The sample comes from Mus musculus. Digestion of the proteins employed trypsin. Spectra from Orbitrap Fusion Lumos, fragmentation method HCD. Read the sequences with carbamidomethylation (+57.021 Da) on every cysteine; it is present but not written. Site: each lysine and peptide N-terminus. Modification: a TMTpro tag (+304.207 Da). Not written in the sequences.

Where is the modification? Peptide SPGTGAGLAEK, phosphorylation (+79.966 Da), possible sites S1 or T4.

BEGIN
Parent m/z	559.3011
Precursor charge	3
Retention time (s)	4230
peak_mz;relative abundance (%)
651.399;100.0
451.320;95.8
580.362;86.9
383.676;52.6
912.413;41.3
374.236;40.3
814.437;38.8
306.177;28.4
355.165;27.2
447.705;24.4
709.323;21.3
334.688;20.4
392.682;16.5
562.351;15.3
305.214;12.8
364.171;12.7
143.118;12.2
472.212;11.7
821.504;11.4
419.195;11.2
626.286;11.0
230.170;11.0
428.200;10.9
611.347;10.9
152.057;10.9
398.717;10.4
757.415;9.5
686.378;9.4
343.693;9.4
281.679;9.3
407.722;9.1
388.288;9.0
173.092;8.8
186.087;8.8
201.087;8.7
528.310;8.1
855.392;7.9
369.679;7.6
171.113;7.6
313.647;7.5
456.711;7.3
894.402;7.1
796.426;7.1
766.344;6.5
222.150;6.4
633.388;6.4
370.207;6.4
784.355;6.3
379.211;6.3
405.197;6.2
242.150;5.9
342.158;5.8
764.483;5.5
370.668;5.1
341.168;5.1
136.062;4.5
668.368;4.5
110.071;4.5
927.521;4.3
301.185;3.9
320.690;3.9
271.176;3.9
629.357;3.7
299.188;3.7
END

The site is S1, and the peptide is written S[Phospho]PGTGAGLAEK. The assignment to S1 agrees with b1 at 472.212 and b3 at 626.286, while the assignment to T4 does not.

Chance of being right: 0.99
Labelled peaks: y1 451.320, y2 580.362, y3 651.399, y4 764.483, y5 821.504, b1 472.212, b3 626.286, b5 784.355, b6 855.392, b7 912.413, y2-H2O 562.351, y2-H2O^2+ 281.679, y3-H2O 633.388, y4-NH3^2+ 374.236, b3-H3PO4 528.310, b4-H3PO4 629.357, b4-H2O 709.323, b5-H3PO4 686.378, b5-H2O 766.344, b6-H3PO4 757.415, b7-H3PO4 814.437, b7-H2O 894.402, b8-H3PO4 927.521, int. GL-CO 143.118, int. GL 171.113, int. AE-CO 173.092, int. GAG 186.087, int. AE 201.087, int. AGL 242.150, cleaved tag 305.214